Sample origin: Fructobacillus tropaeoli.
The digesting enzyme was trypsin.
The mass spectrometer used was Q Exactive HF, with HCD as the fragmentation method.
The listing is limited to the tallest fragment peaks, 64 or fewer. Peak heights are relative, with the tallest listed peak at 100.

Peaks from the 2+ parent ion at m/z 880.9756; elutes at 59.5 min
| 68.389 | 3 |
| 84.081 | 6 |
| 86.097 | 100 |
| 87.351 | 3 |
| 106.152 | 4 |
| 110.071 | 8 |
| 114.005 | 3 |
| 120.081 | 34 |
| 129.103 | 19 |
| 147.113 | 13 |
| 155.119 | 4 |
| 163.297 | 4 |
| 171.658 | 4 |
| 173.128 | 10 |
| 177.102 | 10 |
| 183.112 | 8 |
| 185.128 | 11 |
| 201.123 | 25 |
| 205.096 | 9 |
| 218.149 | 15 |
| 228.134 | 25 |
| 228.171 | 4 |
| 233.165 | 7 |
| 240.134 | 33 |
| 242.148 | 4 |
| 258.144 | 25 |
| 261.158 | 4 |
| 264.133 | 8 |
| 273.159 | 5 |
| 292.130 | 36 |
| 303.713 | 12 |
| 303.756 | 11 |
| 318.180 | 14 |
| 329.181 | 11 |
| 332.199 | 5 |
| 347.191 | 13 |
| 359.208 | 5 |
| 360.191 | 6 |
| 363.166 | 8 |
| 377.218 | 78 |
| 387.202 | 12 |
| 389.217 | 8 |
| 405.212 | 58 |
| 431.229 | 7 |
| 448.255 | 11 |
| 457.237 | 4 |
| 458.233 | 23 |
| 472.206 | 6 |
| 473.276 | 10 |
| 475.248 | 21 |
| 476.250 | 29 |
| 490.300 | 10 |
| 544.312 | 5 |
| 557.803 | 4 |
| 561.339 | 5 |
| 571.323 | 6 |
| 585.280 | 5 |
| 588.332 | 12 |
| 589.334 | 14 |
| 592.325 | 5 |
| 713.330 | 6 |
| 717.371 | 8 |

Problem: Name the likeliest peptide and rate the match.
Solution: LSGFIALDQVEIQEAK
Chance of being right: 0.99

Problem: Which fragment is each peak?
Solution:
imm L/I 86.097
a4 377.218
b4 405.212
internal SGF 292.130
imm F 120.081
b3-H2O 240.134
b3 258.144
b2 201.123
internal QV 228.134
y4 475.248
y1-H2O 129.103
y2 218.149
b6 589.334
internal GFI 318.180
y1 147.113
y3 347.191
y5 588.332
b4-H2O 387.202
y3-H2O 329.181
internal IA 185.128
internal GF-CO 177.102
a2 173.128
internal GF 205.096
y6 717.371
internal GFIA 389.217
b2-H2O 183.112
internal FI-CO 233.165
imm K-NH3 84.081
b6-H2O 571.323
internal DQVE 472.206
a6 561.339
internal FIA 332.199
y4-H2O 457.237
internal FI 261.158
internal IQ 242.148